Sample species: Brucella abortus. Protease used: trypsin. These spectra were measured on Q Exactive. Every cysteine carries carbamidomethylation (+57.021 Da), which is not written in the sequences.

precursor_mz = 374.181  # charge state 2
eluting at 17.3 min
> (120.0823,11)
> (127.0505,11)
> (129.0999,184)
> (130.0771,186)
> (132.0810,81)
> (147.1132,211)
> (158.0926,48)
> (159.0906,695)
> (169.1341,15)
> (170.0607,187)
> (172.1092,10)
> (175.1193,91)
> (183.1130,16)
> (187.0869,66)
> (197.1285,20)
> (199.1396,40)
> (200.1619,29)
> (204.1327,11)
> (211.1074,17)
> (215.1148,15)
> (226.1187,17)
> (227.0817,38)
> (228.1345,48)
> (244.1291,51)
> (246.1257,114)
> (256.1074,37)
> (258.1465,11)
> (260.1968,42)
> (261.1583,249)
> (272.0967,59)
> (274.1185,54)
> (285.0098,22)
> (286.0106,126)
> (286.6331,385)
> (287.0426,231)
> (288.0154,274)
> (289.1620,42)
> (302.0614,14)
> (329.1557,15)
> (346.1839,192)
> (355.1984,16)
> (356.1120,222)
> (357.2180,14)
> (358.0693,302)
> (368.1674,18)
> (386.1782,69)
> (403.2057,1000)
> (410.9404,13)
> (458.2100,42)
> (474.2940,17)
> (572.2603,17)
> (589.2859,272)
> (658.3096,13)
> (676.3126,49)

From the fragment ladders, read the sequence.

The neutral mass is 746.347 Da for the 2+ precursor at m/z 374.181.

In the y series, reading runs from the C-terminus and begins at water plus a proton (19.018):
y1 175.1193: +156.1015 = R
y 289.1620: +114.0427 = a mass that would fit N, or G + G
y 346.1839: +57.0219 = G
y 403.2057: +57.0218 = G
y 589.2859: +186.0802 = W
y 676.3126: +87.0267 = S
The whole peptide (MH+) lies 71.04 above the last y ion, matching A

These steps get as far as ASWGG<gap 114.0427>R, leaving the gaps open.

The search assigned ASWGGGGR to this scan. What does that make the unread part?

GG weighs 114.043, for the gap of 114.0427.
The whole peptide comes to 746.346 Da, against 746.347 measured.

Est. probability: 0.99
Assignments: {"403.21": "y5", "159.09": "imm W", "286.63": "y6-NH3^2", "589.29": "y6", "346.18": "y4", "246.13": "internal-SW-CO", "175.12": "y1", "386.18": "y5-NH3", "274.12": "internal-SW", "676.31": "y7", "158.09": "y1-NH3", "289.16": "y3", "256.11": "internal-SW-H2O", "572.26": "y6-NH3", "329.16": "y4-NH3", "215.11": "y2-NH3", "658.31": "y7-H2O"}